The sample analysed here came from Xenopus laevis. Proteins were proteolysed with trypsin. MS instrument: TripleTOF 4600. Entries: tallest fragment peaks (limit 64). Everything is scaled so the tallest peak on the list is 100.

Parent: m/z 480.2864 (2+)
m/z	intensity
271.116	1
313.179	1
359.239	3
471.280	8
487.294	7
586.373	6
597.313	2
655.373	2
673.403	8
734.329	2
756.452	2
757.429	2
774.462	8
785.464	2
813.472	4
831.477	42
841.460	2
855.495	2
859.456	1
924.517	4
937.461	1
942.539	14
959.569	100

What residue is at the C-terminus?
R = arginine.

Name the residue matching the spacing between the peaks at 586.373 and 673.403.
The difference is 87.030, which corresponds to serine (S), residue mass 87.032.

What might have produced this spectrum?
KGTSVQAIR 99%

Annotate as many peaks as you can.
p at 959.57, y8 at 831.48, p-H2O++ at 471.28, y6 at 673.40, y7 at 774.46, y4 at 487.29, y5 at 586.37, y8-H2O at 813.47, y3 at 359.24, b8 at 785.46, y7-H2O at 756.45, y7-NH3 at 757.43

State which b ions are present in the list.
b8.

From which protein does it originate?
Protein B4 (b4, P15308), residues 59 to 67; it is shared, with other genes numbering 3.